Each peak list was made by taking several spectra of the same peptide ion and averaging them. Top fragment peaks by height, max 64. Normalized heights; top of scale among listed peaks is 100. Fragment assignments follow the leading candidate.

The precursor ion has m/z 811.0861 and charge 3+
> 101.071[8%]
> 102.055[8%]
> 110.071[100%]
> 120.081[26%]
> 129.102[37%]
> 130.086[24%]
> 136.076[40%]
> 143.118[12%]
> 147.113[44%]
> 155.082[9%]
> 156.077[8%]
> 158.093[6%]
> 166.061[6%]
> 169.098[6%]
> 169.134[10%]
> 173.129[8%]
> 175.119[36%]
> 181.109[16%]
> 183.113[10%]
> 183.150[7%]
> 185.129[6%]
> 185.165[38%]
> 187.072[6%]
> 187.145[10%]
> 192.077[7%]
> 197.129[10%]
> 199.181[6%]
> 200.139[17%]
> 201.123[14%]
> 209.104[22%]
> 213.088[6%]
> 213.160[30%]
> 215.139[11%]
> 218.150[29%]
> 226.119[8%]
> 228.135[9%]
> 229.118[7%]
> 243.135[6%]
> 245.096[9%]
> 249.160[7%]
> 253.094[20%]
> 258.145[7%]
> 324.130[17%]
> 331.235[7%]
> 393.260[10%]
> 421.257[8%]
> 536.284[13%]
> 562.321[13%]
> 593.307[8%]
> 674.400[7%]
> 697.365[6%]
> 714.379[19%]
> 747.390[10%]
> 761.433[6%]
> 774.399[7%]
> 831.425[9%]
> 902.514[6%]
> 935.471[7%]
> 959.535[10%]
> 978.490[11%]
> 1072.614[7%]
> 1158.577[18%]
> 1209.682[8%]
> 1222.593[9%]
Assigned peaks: 147.113 y1+; 218.150 y2+; 331.235 y3+; 562.321 y6+; 774.399 y8+; 831.425 y9+; 978.490 y10+; 1222.593 y12+; 213.160 b2+; 421.257 b4+; 536.284 b5+; 593.307 b6+; 902.514 b9+; 959.535 b10+; 1072.614 b11+; 1209.682 b12+; 935.471 b18++; 129.102 y1-H2O+; 130.086 y1-NH3+; 200.139 y2-H2O+; 201.123 y2-NH3+; 1158.577 y12-CH4SO+; 185.165 a2+; 393.260 a4+; 155.082 internal-GP; 169.134 internal-PV-CO; 181.109 internal-AH-CO; 185.129 internal-LA; 197.129 internal-PV; 209.104 internal-AH; 213.088 internal-PD; 245.096 internal-PM(+15.99); 253.094 internal-HD; 258.145 internal-GSL; 324.130 internal-AHD; 110.071 immonium H; 120.081 immonium F
Ranked matches:
  LVAHDGPVLGLHPM(+15.99)FGPDSGSLAK (confidence 99%)
Modified residues: oxidation on M14; Molecular formula: C109H171N29O32S; Share of listed intensity explained: 70%; Bond coverage: 15 of 23; Protein match: T-protein (tyrA, P07023)

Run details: Organism: Escherichia coli. For these spectra the fragmentation method was HCD.